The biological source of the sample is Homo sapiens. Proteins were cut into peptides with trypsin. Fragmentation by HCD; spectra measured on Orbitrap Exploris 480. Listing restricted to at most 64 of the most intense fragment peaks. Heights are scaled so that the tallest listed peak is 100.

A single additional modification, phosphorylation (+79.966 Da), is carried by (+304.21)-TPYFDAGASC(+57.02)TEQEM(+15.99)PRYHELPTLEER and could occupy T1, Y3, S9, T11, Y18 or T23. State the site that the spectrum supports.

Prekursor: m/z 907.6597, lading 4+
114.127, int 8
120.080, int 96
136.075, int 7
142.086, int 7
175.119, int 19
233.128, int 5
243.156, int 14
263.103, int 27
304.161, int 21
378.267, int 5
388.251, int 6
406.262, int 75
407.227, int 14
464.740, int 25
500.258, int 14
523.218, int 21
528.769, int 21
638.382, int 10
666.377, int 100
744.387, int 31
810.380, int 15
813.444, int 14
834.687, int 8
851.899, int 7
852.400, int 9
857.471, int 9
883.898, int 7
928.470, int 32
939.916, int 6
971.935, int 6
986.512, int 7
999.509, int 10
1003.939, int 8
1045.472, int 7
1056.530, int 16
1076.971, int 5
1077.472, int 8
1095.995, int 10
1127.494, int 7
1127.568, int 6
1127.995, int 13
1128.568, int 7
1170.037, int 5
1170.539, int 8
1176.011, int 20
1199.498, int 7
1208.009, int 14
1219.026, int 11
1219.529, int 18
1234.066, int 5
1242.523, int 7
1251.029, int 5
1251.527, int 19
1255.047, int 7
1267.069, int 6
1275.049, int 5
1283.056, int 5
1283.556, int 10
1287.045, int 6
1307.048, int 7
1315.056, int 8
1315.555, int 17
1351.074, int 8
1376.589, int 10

The modification is assigned to Y18: (+304.21)-TPYFDAGASC(+57.02)TEQEM(+15.99)PRY(+79.97)HELPTLEER. For y6 at 744.387, y7 at 857.471 and y8 at 986.512, Y18 gives a match and placement on T23 gives none. The signal assigned to y12^2 at 810.380, y13^2 at 883.898 and y16^2 at 1076.971 is compatible with Y18 and not with T11. The evidence from y12^2 at 810.380, y13^2 at 883.898 and y17^2 at 1127.494 fits Y18 and not S9.

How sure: 99%
Annotated peaks:
imm. F 120.08
imm. Y 136.08
y1 175.12
int FD 263.10
y2 304.16
a1 378.27
b1 406.26
int PYFD 523.22
a3 638.38
b3 666.38
y6 744.39
y12^2 810.38
b4 813.44
y13-CH4SO^2 851.90
y13-CH4SO^2 M+1 852.40
y7 857.47
y13^2 883.90
b5 928.47
y8 986.51
b6 999.51
y15-NH3^2 1003.94
b7 1056.53
y16^2 1076.97
y16^2 M+1 1077.47
y17^2 1127.49
b8 1127.57
y17^2 M+1 1128.00
b8 M+1 1128.57
y19-CH4SO^2 1219.03
y19-CH4SO^2 M+1 1219.53
y19-NH3^2 1242.52
y19^2 1251.03
y21-CH4SO^2 1283.06
y21-CH4SO^2 M+1 1283.56
y21^2 1315.06
y21^2 M+1 1315.56